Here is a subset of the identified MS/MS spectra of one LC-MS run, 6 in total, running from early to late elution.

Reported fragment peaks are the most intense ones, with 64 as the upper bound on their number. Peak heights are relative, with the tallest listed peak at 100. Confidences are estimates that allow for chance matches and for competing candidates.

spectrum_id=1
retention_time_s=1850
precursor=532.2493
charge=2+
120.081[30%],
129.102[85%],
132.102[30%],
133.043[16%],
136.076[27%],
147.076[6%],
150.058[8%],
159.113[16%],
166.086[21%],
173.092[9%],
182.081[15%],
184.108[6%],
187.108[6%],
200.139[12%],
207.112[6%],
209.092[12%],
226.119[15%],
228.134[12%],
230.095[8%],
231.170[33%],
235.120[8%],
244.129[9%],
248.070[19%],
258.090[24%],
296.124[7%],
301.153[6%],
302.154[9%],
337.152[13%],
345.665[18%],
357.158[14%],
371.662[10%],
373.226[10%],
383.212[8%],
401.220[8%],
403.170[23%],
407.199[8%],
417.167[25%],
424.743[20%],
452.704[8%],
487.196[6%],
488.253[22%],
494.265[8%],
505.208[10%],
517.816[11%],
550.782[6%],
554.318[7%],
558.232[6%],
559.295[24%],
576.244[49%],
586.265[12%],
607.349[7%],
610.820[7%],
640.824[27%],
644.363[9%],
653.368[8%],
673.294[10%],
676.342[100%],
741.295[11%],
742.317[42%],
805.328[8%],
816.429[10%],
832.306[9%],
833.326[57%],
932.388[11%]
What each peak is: 132.102: y1 | 231.170: y2 | 488.253: y4 | 559.295: y5 | 816.429: y7 | 248.070: b2 | 505.208: b4 | 576.244: b5 | 673.294: b6 | 337.152: b6++ | 833.326: b7 | 417.167: b7++ | 932.388: b8 | 487.196: b4-H2O | 558.232: b5-H2O | 805.328: a7 | 357.158: int(PC[Carbamidomethyl]V) | 133.043: imm C(cam)
Best hit: SC[Carbamidomethyl]KEAPC[Carbamidomethyl]VL
Est. probability: 0.99

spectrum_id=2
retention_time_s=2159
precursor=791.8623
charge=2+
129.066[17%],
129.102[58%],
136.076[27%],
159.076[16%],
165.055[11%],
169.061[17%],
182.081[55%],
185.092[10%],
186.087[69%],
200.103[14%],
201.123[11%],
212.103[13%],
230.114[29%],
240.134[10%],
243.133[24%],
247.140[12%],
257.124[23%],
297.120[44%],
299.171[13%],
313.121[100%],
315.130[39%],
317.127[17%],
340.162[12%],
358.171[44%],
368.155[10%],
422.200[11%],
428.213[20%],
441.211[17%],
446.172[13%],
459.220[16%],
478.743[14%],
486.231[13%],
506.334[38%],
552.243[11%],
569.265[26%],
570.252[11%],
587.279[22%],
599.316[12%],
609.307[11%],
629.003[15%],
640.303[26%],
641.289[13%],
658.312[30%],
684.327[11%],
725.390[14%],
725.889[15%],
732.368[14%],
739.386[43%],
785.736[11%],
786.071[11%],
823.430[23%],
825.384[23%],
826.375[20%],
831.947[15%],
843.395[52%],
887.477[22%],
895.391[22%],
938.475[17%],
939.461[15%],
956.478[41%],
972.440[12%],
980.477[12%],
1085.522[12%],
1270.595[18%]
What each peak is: 182.081: y1 | 313.121: y2 | 159.076: b2 | 230.114: b3 | 358.171: b4 | 459.220: b5 | 587.279: b6 | 658.312: b7 | 843.395: b9 | 956.478: b10 | 1085.522: b11 | 1270.595: b13 | 212.103: b3-H2O | 340.162: b4-H2O | 441.211: b5-H2O | 569.265: b6-H2O | 570.252: b6-NH3 | 640.303: b7-H2O | 641.289: b7-NH3 | 825.384: b9-H2O | 826.375: b9-NH3 | 938.475: b10-H2O | 939.461: b10-NH3 | 129.066: int(GA) | 186.087: int(GQ) | 200.103: int(AQ) | 243.133: int(IE) | 257.124: int(GAQ) | 297.120: int(EGQ-H2O) | 299.171: int(GQI) | 315.130: int(EGQ) | 317.127: int(GQM) | 428.213: int(GQIE) | 446.172: int(EGQM) | 136.076: imm Y
Best hit: TGAQTQAGQIEGQMY
Est. probability: 0.99

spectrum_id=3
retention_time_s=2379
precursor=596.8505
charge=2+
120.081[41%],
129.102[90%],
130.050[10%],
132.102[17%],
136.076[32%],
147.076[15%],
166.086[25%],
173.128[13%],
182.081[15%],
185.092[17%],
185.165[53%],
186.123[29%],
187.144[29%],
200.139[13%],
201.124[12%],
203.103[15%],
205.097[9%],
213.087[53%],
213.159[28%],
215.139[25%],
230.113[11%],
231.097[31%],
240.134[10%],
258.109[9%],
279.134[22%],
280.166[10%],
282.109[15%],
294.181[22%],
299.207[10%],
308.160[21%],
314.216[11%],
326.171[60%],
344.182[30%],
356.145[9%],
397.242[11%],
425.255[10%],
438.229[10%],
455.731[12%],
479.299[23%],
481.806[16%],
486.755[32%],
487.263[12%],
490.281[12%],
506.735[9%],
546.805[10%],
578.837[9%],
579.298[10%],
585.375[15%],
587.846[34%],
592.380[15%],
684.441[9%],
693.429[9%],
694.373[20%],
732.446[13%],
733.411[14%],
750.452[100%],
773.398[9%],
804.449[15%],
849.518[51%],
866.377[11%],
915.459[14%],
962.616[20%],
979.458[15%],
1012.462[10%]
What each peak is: 166.086: y1 | 294.181: y2 | 479.299: y4 | 592.380: y5 | 693.429: y6 | 750.452: y7 | 849.518: y8 | 481.806: y9++ | 231.097: b2 | 344.182: b3 | 732.446: y7-H2O | 213.087: b2-H2O | 326.171: b3-H2O | 203.103: a2 | 587.846: parent-H2O++ | 185.165: int(LV-CO) | 186.123: int(GK) | 187.144: int(TL-CO) | 213.159: int(LV) | 215.139: int(TL) | 299.207: int(IGK) | 314.216: int(GKK) | 120.081: imm F
Best hit: ETLVGTIGKKF
Est. probability: 0.99

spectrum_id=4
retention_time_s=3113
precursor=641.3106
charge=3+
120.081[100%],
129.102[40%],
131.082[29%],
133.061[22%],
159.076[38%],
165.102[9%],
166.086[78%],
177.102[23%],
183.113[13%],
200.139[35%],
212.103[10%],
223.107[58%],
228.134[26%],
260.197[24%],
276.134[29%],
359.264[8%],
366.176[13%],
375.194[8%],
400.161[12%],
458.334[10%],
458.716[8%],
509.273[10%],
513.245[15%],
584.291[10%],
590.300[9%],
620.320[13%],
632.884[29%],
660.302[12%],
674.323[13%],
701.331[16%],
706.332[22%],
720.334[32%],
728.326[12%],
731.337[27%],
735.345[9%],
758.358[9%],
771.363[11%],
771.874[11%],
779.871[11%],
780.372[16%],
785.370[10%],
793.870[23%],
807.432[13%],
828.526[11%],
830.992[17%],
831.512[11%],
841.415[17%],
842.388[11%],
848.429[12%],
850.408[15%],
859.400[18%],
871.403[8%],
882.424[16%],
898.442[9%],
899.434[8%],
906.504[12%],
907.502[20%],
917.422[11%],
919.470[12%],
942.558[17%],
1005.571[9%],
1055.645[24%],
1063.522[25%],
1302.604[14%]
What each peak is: 166.086: y1 | 223.107: y2 | 620.320: y5 | 735.345: y6 | 848.429: y7 | 919.470: y8 | 1063.522: y10 | 882.424: y17++ | 159.076: b2 | 674.323: b7 | 731.337: b8 | 366.176: b8++ | 859.400: b9 | 458.716: b10++ | 1302.604: b14 | 720.334: b15++ | 793.870: b16++ | 850.408: b17++ | 917.422: y18-NH3++ | 212.103: b3-H2O | 131.082: a2 | 400.161: int(DHF) | 513.245: int(LDHF) | 120.081: imm F
Best hit: ASASRSNGQGSALDHFLGF
Est. probability: 0.99

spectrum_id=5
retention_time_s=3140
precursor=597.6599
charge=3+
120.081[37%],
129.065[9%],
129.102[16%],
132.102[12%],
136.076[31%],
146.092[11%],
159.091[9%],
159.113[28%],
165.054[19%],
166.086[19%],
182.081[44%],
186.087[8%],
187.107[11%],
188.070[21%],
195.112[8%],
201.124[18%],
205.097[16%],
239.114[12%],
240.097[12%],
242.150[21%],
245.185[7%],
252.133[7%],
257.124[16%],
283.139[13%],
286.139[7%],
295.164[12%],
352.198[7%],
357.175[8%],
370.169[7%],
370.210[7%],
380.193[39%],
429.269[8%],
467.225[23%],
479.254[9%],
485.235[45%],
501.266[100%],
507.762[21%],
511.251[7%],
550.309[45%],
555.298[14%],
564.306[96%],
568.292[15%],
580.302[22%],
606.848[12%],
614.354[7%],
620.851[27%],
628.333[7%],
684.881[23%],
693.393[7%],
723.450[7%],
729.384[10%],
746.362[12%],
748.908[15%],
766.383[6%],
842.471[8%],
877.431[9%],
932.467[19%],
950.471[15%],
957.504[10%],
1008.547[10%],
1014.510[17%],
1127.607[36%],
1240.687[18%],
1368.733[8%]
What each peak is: 182.081: y1 | 295.164: y2 | 614.354: b5 | 729.384: b6 | 842.471: b7 | 957.504: b8 | 479.254: b8++ | 1014.510: b9 | 507.762: b9++ | 1127.607: b10 | 564.306: b10++ | 1240.687: b11 | 620.851: b11++ | 1368.733: b12 | 684.881: b12++ | 748.908: b13++ | 932.467: y8-NH3 | 555.298: b10-H2O++ | 286.139: int(LDG) | 370.210: int(IQQ) | 136.076: imm Y
Best hit: RKTVEDLDGLIQQIY
Est. probability: 0.99

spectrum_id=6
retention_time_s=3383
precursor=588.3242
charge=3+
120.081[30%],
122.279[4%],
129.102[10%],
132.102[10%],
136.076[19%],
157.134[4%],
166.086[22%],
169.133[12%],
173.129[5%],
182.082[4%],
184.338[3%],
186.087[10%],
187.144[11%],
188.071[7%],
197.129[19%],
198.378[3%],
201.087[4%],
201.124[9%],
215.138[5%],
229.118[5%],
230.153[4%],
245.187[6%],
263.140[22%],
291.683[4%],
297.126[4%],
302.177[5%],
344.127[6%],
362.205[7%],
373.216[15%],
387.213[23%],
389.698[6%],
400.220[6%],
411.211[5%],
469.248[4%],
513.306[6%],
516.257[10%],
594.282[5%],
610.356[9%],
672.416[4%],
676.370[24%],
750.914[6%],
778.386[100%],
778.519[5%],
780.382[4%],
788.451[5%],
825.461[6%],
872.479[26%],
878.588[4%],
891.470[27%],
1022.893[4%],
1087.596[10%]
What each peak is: 166.086: y1 | 263.140: y2 | 778.386: y6 | 389.698: y6++ | 891.470: y7 | 1087.596: y9 | 201.087: b2 | 400.220: b4 | 513.306: b5 | 676.370: b6 | 387.213: b7++ | 872.479: b8 | 750.914: b13++ | 169.133: int(PV-CO) | 197.129: int(PV) | 516.257: int(PRDF) | 120.081: imm F | 136.076: imm Y
Best hit: AEKALYPVIPRDFPF
Est. probability: 0.99

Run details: Species sampled: Homo sapiens. Sample conditions: strain: HEK 293T; extract: chymotrypsin digest. Peptides were produced with chymotrypsin as the protease. The mass spectrometer used was Q Exactive, with HCD as the fragmentation method.